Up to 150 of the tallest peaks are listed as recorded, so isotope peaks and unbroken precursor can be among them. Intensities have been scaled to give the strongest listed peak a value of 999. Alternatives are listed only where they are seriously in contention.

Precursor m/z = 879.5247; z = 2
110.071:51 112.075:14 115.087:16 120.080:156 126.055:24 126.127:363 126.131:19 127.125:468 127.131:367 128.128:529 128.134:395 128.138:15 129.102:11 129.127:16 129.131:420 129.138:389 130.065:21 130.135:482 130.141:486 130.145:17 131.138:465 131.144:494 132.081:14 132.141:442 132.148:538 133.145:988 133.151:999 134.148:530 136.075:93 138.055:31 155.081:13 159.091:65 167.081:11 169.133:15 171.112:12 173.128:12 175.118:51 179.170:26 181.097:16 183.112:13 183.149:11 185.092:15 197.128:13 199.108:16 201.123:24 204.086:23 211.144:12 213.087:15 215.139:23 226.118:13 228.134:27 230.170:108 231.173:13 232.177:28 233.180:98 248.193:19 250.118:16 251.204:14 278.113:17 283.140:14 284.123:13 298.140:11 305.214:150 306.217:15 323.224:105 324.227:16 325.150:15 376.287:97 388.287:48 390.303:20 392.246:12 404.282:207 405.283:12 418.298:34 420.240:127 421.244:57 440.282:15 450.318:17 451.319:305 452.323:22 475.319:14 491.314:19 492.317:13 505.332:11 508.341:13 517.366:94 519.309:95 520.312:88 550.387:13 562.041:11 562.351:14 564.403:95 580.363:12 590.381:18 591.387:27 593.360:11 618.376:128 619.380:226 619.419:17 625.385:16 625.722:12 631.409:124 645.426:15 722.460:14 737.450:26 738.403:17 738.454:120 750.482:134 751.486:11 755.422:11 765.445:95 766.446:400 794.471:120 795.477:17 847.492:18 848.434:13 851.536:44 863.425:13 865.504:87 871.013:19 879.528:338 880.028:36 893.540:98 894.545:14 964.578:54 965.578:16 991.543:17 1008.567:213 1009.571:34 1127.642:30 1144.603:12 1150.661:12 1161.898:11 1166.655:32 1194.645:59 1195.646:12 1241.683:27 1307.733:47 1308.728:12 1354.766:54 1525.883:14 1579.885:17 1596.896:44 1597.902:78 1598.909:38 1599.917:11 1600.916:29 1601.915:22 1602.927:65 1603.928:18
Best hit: (tmtpro)-VLNYVDWIK(tmtpro) 0.99
Theoretical neutral mass: 1757.0373 Da | Explained intensity: 77% | Bond coverage: 8 of 8 | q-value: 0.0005 | From protein: Complement C1r subcomponent (C1R, P00736) | Position in protein: 690-698 | Measured neutral mass: 1757.035 Da | Residues the ladder does not order: none
Fragment assignments: 126.127 reporter, 126.131 reporter, 127.125 reporter, 127.131 reporter, 128.128 reporter, 128.134 reporter, 128.138 reporter, 129.127 reporter, 129.131 reporter, 129.138 reporter, 130.135 reporter, 130.141 reporter, 130.145 reporter, 131.138 reporter, 131.144 reporter, 132.141 reporter, 132.148 reporter, 133.145 reporter, 133.151 reporter, 134.148 reporter, 136.075 Y immonium, 159.091 W immonium, 305.214 tag ion, 306.217 tag ion iso1, 376.287 a1, 404.282 b1, 405.283 b1 iso1, 451.319 y1, 452.323 y1 iso1, 517.366 b2, 564.403 y2, 631.409 b3, 750.482 y3, 751.486 y3 iso1, 794.471 b4, 795.477 b4 iso1, 847.492 y4-H2O, 865.504 y4, 871.013 prec-NH3++, 879.528 prec++, 880.028 prec++ iso1, 893.540 b5, 894.545 b5 iso1, 964.578 y5, 965.578 y5 iso1, 991.543 b6-NH3, 1008.567 b6, 1009.571 b6 iso1, 1127.642 y6, 1166.655 a7, 1194.645 b7, 1195.646 b7 iso1, 1241.683 y7, 1307.733 b8, 1308.728 b8 iso1, 1354.766 y8

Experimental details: Source organism: Homo sapiens. Proteins were digested with trypsin. These are HCD spectra acquired on Orbitrap Exploris 480.